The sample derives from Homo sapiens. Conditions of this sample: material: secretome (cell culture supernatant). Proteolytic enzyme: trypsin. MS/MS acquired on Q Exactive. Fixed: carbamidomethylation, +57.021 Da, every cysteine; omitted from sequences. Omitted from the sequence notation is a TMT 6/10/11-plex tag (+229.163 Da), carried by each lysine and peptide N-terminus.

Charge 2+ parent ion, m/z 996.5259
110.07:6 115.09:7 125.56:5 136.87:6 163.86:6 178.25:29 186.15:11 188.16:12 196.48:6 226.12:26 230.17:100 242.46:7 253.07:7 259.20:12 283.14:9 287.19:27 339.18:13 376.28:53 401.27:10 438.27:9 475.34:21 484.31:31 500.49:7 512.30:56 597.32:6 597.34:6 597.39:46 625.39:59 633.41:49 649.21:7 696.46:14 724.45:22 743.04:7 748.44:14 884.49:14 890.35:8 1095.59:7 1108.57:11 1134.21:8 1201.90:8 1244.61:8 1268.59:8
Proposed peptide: GPQLVCTGSDDGTVK
Assignment confidence: almost certain, 99%
Other candidates: -
Calculated monoisotopic mass: 1991.0399 Da; Species: Homo sapiens
What each peak is:
110.07 6 unknown
115.09 7 unknown
125.56 5 unknown
136.87 6 unknown
163.86 6 unknown
178.25 29 unknown
186.15 11 unknown
188.16 12 unknown
196.48 6 unknown
226.12 26 int(PQ)
230.17 100 cleaved tag
242.46 7 unknown
253.07 7 unknown
259.20 12 a1
283.14 9 unknown
287.19 27 b1
339.18 13 unknown
376.28 53 y1
401.27 10 unknown
438.27 9 int(PQLV)
475.34 21 y2
484.31 31 a3
500.49 7 unknown
512.30 56 b3
597.32 6 unknown
597.34 6 unknown
597.39 46 a4
625.39 59 b4
633.41 49 y4
649.21 7 unknown
696.46 14 a5
724.45 22 b5
743.04 7 unknown
748.44 14 y5
884.49 14 b6
890.35 8 unknown
1095.59 7 unknown
1108.57 11 y9
1134.21 8 unknown
1201.90 8 unknown
1244.61 8 b10
1268.59 8 y10